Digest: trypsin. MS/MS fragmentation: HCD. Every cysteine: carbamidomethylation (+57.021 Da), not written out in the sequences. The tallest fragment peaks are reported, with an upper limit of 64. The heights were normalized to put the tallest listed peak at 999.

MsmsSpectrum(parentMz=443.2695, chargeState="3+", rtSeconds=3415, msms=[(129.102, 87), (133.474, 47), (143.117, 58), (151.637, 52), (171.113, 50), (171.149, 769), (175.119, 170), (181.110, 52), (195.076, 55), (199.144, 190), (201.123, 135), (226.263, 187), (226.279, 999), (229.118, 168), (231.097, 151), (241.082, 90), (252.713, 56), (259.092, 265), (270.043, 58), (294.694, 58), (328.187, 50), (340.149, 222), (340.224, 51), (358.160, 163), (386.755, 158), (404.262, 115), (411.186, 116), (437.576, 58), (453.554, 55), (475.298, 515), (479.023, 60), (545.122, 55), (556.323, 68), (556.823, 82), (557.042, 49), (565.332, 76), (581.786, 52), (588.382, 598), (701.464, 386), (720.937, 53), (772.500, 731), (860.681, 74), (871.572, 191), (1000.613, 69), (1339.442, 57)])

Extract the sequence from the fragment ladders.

At charge 3+, a precursor m/z of 443.2695 gives a neutral mass of 1326.787 Da.

y ions, from the C-terminus, starting at water plus a proton (19.018):
y1 175.119: +156.101 = R
y3 404.262: +229.143 = possibly K + T (order not shown)
y4 475.298: +71.036 = A
y5 588.382: +113.084 = L/I
y6 701.464: +113.082 = L/I
y7 772.500: +71.036 = A
y8 871.572: +99.072 = V
y9 1000.613: +129.041 = E
Gap between the last y ion and the whole peptide (MH+): 327.18 = an unread stretch

From a start of one proton (1.007), the b ions read from the N-terminal end:
b2 199.144: +198.137 = perhaps V + V
b3 328.187: +129.043 = E

From these steps alone: (198.137 Da)EEVALLA(229.143 Da)R. Mass does not tell L from I, so L stands for either.

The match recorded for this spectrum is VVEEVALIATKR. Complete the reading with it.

The gap of 198.137 is VV, calculated 198.137.
The gap of 229.143 is TK, calculated 229.143.
Peptide mass: 1326.787 Da (calculated).

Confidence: 0.99
Ion assignments:
175.12	y1
404.26	y3
475.30	y4
588.38	y5
294.69	y5 2+
701.46	y6
772.50	y7
386.76	y7 2+
871.57	y8
1000.61	y9
565.33	y10 2+
199.14	b2
328.19	b3
556.32	y10-H2O 2+
556.82	y10-NH3 2+
171.15	a2
143.12	internal VA-CO
171.11	internal VA
201.12	internal VE-CO
229.12	internal VE
231.10	internal EE-CO
241.08	internal EE-H2O
259.09	internal EE
340.15	internal VEE-H2O
358.16	internal VEE